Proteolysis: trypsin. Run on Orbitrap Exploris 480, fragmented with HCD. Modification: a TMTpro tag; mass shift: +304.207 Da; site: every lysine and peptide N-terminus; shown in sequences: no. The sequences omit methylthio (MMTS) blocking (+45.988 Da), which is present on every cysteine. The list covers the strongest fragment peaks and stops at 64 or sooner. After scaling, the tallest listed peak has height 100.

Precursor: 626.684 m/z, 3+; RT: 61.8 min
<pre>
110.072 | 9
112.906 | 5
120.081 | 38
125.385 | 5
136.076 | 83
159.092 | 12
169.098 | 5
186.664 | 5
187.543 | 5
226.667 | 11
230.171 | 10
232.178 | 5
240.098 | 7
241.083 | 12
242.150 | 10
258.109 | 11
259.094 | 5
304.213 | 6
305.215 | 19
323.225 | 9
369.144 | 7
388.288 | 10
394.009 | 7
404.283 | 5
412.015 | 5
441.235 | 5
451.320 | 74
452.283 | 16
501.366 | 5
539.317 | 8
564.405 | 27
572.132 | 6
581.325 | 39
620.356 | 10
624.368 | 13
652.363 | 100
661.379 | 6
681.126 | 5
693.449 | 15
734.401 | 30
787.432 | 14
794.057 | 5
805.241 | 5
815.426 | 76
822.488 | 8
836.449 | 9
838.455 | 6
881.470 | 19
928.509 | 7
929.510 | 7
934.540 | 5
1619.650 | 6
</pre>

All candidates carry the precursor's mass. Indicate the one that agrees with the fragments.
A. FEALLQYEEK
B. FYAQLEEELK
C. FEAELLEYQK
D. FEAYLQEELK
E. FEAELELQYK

D = FEAYLQEELK.

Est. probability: 99%
Explained peaks:
652.363	b3
136.076	imm(Y)
815.426	b4
451.320	y1
581.325	b2
120.081	imm(F)
564.405	y2
305.215	tag ion
452.283	b1
693.449	y3
787.432	a4
624.368	a3
241.083	int EE-H2O
258.109	int QE
242.150	int LQ
822.488	y4
240.098	int QE-H2O
929.510	b5 isotope
928.509	b5
259.094	int EE